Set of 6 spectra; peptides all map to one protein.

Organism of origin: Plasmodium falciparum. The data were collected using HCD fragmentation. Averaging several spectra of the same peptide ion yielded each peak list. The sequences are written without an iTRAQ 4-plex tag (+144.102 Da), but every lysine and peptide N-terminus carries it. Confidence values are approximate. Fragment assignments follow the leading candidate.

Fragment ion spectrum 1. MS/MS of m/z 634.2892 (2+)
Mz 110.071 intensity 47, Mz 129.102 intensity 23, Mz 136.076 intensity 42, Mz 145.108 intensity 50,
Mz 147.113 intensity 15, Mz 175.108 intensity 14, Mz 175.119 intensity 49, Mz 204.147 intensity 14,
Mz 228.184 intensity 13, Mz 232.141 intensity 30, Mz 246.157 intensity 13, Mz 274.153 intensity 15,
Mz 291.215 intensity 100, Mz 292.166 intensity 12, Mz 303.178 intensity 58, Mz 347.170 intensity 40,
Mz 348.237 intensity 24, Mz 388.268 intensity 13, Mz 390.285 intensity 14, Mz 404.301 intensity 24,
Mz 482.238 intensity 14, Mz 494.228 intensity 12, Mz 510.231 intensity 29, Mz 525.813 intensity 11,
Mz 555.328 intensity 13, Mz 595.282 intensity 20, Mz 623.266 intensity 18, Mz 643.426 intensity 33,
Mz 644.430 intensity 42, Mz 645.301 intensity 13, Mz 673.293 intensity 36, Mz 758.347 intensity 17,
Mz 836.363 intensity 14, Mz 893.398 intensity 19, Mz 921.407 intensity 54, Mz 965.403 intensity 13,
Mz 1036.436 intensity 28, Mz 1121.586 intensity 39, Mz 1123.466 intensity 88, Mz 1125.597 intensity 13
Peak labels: 175.119 (y1 +R), 303.178 (y2 +Q), 595.282 (y4 +YE), 758.347 (y5 +Y), 921.407 (y6 +Y), 1036.436 (y7 +D), 232.141 (b1 +S), 347.170 (b2 +D), 510.231 (b3 +Y), 673.293 (b4 +Y), 836.363 (b5 +Y), 965.403 (b6 +E), 204.147 (a1), 482.238 (a3), 645.301 (a4), 136.076 (Imm-Y), 145.108 (tag ion)
Leading candidate: SDYYYEQR
Conf.: 99%

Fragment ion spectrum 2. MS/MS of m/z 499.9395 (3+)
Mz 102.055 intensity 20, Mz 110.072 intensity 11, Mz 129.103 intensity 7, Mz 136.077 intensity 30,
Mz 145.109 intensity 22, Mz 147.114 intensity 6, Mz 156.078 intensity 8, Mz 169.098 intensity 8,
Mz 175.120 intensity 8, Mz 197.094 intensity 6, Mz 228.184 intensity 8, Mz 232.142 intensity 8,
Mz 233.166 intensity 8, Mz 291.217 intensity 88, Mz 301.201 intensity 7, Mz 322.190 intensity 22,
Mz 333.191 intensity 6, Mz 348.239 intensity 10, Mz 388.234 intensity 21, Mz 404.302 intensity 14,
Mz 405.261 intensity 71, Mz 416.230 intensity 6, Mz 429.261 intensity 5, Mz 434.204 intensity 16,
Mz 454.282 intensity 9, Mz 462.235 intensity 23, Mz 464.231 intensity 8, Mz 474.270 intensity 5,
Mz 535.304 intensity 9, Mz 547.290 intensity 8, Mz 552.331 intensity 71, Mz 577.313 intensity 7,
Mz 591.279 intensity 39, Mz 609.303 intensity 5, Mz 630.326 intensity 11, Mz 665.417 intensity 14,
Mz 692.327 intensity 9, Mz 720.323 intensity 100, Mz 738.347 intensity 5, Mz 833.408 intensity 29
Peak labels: 291.217 (y1 +K), 405.261 (y2 +N), 552.331 (y3 +F), 665.417 (y4 +L), 232.142 (b1 +S), 333.191 (b2 +T), 462.235 (b3 +E), 591.279 (b4 +E), 720.323 (b5 +E), 833.408 (b6 +L), 388.234 (y2-NH3), 535.304 (y3-NH3), 692.327 (a5), 102.055 (Imm-E), 145.109 (tag ion)
Leading candidate: STEEELLFNK
Conf.: 99%

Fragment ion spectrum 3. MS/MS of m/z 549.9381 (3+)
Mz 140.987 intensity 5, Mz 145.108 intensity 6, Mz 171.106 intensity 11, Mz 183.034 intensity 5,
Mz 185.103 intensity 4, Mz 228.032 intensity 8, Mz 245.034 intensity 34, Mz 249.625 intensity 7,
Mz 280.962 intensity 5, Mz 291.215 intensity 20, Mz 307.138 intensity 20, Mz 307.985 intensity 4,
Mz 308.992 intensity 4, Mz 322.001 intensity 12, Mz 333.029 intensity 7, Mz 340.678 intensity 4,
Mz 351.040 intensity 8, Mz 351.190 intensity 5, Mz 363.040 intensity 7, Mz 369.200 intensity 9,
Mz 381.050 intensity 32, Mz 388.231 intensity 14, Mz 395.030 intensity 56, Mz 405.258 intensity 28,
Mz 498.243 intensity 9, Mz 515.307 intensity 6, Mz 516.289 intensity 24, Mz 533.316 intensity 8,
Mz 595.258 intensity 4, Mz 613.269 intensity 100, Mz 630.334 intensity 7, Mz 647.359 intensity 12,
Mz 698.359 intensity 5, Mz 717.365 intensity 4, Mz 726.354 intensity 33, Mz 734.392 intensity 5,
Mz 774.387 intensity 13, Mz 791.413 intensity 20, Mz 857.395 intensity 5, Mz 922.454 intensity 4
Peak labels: 291.215 (y1 +K), 405.258 (y2 +N), 533.316 (y3 +Q), 647.359 (y4 +N), 734.392 (y5 +S), 791.413 (y6 +G), 922.454 (y7 +M), 369.200 (b2 +SH), 185.103 (b2^2+), 498.243 (b3 +E), 249.625 (b3^2+), 613.269 (b4 +D), 307.138 (b4^2+), 726.354 (b5 +I), 857.395 (b6 +M), 388.231 (y2-NH3), 515.307 (y3-H2O), 516.289 (y3-NH3), 630.334 (y4-NH3), 717.365 (y5-NH3), 774.387 (y6-NH3), 351.190 (b2-H2O), 595.258 (b4-H2O), 698.359 (a5), 145.108 (tag ion)
Leading candidate: SHEDIMGSNQNK
Conf.: 99%

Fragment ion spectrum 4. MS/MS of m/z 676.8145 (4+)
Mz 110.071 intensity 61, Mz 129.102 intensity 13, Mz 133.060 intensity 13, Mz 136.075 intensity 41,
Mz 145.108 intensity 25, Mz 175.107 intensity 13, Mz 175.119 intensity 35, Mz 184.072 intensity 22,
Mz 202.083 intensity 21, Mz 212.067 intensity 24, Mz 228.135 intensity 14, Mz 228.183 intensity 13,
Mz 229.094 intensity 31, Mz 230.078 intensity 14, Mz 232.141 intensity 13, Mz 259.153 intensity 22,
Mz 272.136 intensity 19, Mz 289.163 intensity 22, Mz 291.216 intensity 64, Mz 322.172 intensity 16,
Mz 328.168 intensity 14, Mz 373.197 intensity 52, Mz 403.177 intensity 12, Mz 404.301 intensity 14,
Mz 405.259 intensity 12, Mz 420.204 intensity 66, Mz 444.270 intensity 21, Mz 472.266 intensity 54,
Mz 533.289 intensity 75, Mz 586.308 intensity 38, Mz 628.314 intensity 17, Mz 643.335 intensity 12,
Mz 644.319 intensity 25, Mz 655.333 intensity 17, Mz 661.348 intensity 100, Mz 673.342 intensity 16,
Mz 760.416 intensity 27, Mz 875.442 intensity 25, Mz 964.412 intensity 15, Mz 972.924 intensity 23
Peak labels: 175.119 (y1 +R), 289.163 (y2 +N), 420.204 (y3 +M), 533.289 (y4 +I), 661.348 (y5 +Q), 760.416 (y6 +V), 875.442 (y7 +D), 259.153 (b1 +N), 373.197 (b2 +N), 472.266 (b3 +V), 586.308 (b4 +N), 673.342 (b5 +S), 972.924 (b16^2+), 272.136 (y2-NH3), 403.177 (y3-NH3), 644.319 (y5-NH3), 655.333 (b5-H2O), 964.412 (b16-NH3^2+), 444.270 (a3), 184.072 (internal NS-H2O), 202.083 (internal NS), 228.135 (internal VQ), 229.094 (internal NN), 328.168 (internal NVN), 110.071 (Imm-H), 145.108 (tag ion)
Leading candidate: NNVNSSNSNFHNNNQDVQIMNR
Conf.: 99%

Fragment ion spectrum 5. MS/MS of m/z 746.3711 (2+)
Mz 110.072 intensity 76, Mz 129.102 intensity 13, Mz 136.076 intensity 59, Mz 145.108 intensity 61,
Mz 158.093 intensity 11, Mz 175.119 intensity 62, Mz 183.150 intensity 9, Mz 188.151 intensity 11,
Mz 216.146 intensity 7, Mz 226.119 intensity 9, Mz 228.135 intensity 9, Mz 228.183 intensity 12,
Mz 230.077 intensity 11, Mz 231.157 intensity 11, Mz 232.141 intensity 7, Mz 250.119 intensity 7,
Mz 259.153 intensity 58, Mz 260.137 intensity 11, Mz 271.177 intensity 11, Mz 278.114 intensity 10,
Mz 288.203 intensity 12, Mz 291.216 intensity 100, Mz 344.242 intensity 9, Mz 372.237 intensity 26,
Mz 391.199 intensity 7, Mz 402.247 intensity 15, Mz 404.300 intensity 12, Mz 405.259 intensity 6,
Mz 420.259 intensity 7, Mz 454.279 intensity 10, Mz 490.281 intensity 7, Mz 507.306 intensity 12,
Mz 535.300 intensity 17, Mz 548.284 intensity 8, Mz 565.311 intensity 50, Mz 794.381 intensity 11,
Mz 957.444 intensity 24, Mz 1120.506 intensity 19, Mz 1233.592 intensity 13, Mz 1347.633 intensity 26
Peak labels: 175.119 (y1 +R), 288.203 (y2 +L), 565.311 (y4 +NY), 794.381 (y6 +ND), 957.444 (y7 +Y), 1120.506 (y8 +Y), 1233.592 (y9 +L), 259.153 (b1 +N), 372.237 (b2 +L), 535.300 (b3 +Y), 158.093 (y1-NH3), 271.177 (y2-NH3), 548.284 (y4-NH3), 231.157 (a1), 344.242 (a2), 507.306 (a3), 230.077 (internal ND), 250.119 (internal YN-CO), 278.114 (internal YN), 391.199 (internal NYL), 136.076 (Imm-Y), 145.108 (tag ion)
Leading candidate: NLYYNDNYLR
Conf.: 99%

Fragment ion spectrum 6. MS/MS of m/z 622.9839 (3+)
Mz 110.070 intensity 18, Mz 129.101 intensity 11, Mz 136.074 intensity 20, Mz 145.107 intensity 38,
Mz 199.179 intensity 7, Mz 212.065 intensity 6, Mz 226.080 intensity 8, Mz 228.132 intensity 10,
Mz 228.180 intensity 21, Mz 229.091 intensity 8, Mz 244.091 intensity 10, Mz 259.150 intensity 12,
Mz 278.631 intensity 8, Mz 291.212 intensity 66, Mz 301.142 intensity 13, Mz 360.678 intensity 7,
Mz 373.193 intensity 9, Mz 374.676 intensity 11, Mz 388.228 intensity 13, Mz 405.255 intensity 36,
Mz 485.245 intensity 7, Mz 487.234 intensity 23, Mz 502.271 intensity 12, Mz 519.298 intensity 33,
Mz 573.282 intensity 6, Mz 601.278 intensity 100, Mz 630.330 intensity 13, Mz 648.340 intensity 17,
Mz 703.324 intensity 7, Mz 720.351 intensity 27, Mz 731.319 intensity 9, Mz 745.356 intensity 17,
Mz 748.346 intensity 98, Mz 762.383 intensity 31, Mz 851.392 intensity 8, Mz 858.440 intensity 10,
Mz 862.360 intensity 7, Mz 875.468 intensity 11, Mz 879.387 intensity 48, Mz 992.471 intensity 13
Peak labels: 291.212 (y1 +K), 405.255 (y2 +N), 519.298 (y3 +N), 648.340 (y4 +E), 762.383 (y5 +N), 875.468 (y6 +L), 259.150 (b1 +N), 373.193 (b2 +N), 487.234 (b3 +N), 601.278 (b4 +N), 748.346 (b5 +F), 879.387 (b6 +M), 992.471 (b7 +L), 388.228 (y2-NH3), 502.271 (y3-NH3), 630.330 (y4-H2O), 745.356 (y5-NH3), 858.440 (y6-NH3), 731.319 (b5-NH3), 862.360 (b6-NH3), 573.282 (a4), 720.351 (a5), 851.392 (a6), 226.080 (internal NE-H2O), 228.132 (internal LN), 229.091 (internal NN), 244.091 (internal NE), 145.107 (tag ion)
Leading candidate: NNNNFMLLNENNK
Conf.: 99%

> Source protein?
Protein DOP1 homolog PFC0245c (PFC0245c, O97239).